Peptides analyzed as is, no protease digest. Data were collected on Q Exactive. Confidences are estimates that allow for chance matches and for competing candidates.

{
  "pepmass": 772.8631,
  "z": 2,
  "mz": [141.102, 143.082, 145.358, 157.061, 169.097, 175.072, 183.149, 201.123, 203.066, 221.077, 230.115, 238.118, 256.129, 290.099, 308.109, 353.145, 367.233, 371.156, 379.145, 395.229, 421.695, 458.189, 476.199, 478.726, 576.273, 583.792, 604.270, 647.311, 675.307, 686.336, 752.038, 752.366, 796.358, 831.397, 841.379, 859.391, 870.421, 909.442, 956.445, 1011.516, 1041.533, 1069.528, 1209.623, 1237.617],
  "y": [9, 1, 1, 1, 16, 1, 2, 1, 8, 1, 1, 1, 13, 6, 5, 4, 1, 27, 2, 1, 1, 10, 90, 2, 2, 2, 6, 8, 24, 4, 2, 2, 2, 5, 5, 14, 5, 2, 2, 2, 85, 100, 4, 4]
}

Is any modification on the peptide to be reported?
Negative.

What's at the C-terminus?
Serine, S.

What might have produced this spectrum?
1. SSRDSAAPSPIPASDS	0.99

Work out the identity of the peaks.
AP-CO internal at 141.102; AA internal at 143.082; b2-H2O at 157.061; AP internal at 169.097; b2 at 175.072; y2-H2O at 203.066; y2 at 221.077; SAA internal at 230.115; APS-H2O internal at 238.118; APS internal at 256.129; y3-H2O at 290.099; y3 at 308.109; PASD internal at 371.156; y4 at 379.145; PSPI internal at 395.229; y5-H2O at 458.189; y5 at 476.199; b10^2 at 478.726; a6 at 576.273; b12^2 at 583.792; b6 at 604.270; a7 at 647.311; b7 at 675.307; y7 at 686.336; a9 at 831.397; b9-H2O at 841.379; b9 at 859.391; y9 at 870.421; b10 at 956.445; a11 at 1041.533; b11 at 1069.528; a13 at 1209.623; b13 at 1237.617

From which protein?
FK506-binding protein 15 (Fkbp15, Q6P9Q6, Mus musculus), residues 302 to 317.